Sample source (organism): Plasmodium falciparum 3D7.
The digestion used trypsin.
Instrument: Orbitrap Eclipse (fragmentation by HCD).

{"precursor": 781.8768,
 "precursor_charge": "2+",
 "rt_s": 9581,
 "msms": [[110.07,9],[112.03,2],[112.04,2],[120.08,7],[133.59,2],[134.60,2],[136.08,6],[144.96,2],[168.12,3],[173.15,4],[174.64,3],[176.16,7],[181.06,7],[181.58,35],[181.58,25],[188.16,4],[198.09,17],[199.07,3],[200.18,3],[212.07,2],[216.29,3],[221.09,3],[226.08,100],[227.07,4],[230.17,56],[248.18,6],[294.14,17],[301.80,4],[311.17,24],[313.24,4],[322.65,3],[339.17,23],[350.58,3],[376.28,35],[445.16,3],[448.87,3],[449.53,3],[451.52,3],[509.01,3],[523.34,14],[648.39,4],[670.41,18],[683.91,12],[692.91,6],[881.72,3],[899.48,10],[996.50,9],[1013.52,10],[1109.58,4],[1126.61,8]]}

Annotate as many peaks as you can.
ion	m/z
y1	376.28
y2	523.34
y3	670.41
y5	899.48
y6	1013.52
y7	1126.61
y6-NH3	996.50
y7-NH3	1109.58
b2-H3PO4	226.08
b3-H3PO4	339.17
imm(F)	120.08
cleaved tag	230.17

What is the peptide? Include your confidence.
1) [Acetyl]-S[Phospho]NILNNDFFK[TMT6plex] | 99%